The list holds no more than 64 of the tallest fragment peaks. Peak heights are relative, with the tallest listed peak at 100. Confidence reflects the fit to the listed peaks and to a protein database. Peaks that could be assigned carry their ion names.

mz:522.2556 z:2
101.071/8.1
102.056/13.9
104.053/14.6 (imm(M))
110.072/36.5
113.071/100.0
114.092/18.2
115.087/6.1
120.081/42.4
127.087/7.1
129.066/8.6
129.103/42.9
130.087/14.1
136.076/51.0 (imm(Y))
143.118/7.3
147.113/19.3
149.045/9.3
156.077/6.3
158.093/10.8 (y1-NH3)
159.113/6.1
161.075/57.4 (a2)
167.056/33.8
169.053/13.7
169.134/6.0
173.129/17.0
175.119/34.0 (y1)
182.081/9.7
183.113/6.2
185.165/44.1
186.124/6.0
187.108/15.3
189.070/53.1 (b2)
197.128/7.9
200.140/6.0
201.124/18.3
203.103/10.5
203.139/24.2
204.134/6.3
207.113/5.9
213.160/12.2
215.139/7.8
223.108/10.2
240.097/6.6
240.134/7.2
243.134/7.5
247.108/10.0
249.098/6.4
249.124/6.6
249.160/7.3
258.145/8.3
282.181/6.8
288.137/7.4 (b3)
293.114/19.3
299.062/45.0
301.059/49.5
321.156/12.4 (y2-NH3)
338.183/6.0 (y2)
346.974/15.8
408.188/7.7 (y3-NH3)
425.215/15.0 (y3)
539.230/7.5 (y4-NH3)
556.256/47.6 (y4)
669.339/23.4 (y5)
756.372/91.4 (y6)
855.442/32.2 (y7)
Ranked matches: {"GMVSIMSYR": "firm, 99%"}
PTMs: none
Chemical formula: C44H74N12O13S2
Precursor error: +2.6 ppm
Bond coverage: 7 of 8
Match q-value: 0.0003
Taxon: Equus caballus
Measured neutral mass: 1042.497 Da
Termini: one end was not made by the enzyme
Order not fixed by the main ion series: G1-M2

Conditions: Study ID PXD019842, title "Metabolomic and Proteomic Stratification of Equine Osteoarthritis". Sampled organism(s): Equus caballus. Sample details: material: synovial fluid; extract: ProteoMiner depleted. Peptides were produced with trypsin as the protease. The measurements were made on Q Exactive.